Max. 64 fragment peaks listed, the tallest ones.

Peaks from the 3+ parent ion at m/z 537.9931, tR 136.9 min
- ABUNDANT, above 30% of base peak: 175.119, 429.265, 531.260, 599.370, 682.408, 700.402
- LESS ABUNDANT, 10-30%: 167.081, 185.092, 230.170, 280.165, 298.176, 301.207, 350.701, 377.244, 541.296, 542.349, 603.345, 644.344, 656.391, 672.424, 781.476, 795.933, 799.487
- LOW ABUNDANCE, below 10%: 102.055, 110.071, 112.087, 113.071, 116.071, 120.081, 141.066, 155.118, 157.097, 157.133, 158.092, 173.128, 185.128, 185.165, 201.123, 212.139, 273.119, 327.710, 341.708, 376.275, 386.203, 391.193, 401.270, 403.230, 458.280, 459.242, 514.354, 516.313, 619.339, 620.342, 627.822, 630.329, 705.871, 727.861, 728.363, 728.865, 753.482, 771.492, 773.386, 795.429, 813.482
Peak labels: y1 +R 175.119, y3 +ID 403.230, y4 +L 516.313, y5 +S 603.345, y6 +P 700.402, y6(2+) 350.701, y7 +L 813.482, y12(2+) 656.391, b1 +[TMT6plex]-A 301.207, b2 +Q 429.265, b3 +I 542.349, b4 +G 599.370, b6 +TV 799.487, y1-17 158.092, y2-17 273.119, y3-17 386.203, b5-18 682.408, b6-18 781.476, a2 401.270, a3 514.354, a6 771.492, PS-28 internal 157.097, PS-18 internal 167.081, TV-28 internal 173.128, PS internal 185.092, TV internal 201.123, LPS-18 internal 280.165, LPS internal 298.176, immonium R-17 112.087, tag ion 230.170
Ranked matches:
1. [TMT6plex]-AQIGTVLPSLIDR 99%
Modifications: a TMT 6/10/11-plex tag on the N-terminus; Share of listed intensity explained: 67%; Bonds covered: 10 of 12; From protein: CLIP-associating protein 1 (Clasp1, Q80TV8); Measured neutral mass: 1610.957 Da; Order not fixed by the main ion series: T5-V6, I11-D12

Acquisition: The sample originates from Mus musculus. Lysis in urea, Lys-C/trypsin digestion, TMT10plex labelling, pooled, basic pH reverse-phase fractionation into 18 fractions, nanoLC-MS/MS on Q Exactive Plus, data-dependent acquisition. Recorded for this sample: material: primary lung fibroblasts; tmt channels: control, hypoosmotic, hyperosmotic, low temperature, high temperature (duplicates) mixed in one run. The protein sample was treated with trypsin for digestion. How were the ions fragmented? By HCD.